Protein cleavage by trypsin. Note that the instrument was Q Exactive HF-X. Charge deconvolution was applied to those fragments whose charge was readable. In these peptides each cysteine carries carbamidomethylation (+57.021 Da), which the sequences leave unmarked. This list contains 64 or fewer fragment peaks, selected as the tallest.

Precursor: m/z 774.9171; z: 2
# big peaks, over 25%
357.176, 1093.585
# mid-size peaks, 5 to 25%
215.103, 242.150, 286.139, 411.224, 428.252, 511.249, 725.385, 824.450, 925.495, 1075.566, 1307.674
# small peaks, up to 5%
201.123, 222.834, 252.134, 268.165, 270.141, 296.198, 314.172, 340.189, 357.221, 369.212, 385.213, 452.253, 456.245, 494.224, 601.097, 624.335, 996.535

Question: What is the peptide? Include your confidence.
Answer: AAVDVPATVTLNSYK [confident, 99%]

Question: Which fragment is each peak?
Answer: 511.249 (y4), 996.535 (y9), 1093.585 (y10), 1307.674 (y12), 242.150 (b3), 357.176 (b4), 456.245 (b5), 624.335 (b7), 725.385 (b8), 824.450 (b9), 925.495 (b10), 494.224 (y4-NH3), 1075.566 (y10-H2O), 428.252 (a5), 201.123 (internal TV), 215.103 (internal VD), 268.165 (internal VPA), 286.139 (internal AVD), 314.172 (internal VDV), 369.212 (internal VPAT), 411.224 (internal VDVP)

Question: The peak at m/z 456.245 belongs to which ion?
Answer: The m/z 456.245 peak is b5, meaning the first 5 residues (AAVDV), charge 1+.